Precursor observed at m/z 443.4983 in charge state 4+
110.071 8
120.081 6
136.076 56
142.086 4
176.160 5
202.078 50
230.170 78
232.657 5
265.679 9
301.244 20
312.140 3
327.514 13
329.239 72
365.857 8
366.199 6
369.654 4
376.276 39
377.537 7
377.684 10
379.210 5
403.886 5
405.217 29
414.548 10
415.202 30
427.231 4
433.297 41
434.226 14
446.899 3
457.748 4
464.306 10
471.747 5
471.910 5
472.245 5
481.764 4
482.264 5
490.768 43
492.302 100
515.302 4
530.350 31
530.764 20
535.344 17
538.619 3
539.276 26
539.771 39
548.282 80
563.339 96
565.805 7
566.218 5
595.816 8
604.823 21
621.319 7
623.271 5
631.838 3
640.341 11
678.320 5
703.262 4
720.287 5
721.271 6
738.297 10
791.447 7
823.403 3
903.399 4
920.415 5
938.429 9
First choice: (tmt)-VYAIDIIGEPGK(tmt) and a calcium ion in place of two protons (+37.947 Da), position not fixed by the fragments
ID confidence: 0.90
Protein match: Alpha/beta hydrolase (EU348_06875, A0A411DKM3)
Peak labels: 492.302 = b_2+, 563.339 = b_3+, 548.282 = y_8++, 230.170 = tag ion, 329.239 = b_1+, 136.076 = immonium Y, 490.768 = y_7++, 433.297 = y_2+, 539.771 = y_8-NH3++, 376.276 = y_1+, 530.350 = y_3+, 539.276 = y_8-H2O++, 604.823 = y_9++, 301.244 = a_1+, 535.344 = a_3+, 434.226 = y_6++, 640.341 = y_10++, 377.684 = y_5++, 464.306 = a_2+, 265.679 = y_3++, 595.816 = y_9-H2O++, 791.447 = b_5+, 482.264 = y_7-H2O++ M+1, 481.764 = y_7-H2O++

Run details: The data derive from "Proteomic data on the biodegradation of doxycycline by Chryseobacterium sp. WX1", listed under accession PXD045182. The biological material was derived from Chryseobacterium sp. P567. Sample details: strain: WX1; material: cells; time: 24 h; medium: doxycycline degradation medium. The protease here was trypsin. Fragmentation was carried out by HCD, with Orbitrap Exploris 480 as the instrument.